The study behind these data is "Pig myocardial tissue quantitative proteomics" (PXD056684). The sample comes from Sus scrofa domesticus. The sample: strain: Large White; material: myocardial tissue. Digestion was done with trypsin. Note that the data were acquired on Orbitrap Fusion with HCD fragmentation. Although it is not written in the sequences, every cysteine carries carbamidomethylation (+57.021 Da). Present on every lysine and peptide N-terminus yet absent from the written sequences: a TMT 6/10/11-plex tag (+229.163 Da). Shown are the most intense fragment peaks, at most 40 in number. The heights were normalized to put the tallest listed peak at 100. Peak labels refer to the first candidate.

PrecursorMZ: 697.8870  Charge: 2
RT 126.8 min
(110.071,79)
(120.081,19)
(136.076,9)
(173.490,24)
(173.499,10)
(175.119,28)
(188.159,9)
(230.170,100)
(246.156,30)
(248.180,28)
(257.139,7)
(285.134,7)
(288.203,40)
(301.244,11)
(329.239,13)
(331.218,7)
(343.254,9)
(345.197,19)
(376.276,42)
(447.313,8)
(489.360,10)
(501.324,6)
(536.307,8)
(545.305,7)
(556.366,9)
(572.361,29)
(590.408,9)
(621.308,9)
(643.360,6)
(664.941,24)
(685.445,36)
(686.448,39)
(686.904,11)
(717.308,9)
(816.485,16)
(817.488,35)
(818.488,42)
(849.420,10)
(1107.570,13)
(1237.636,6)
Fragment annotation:
- 175.119: y1
- 288.203: y2
- 329.239: b1
- 556.366: b4
- 1107.570: b8
- 301.244: a1
- 136.076: immonium Y
- 230.170: whole tag
Proposed sequence: VGLGICYDIR
P(correct): 90%
Mods: only the fixed ones
Chemical formula: C59[13C]4H104N15[15N]O17S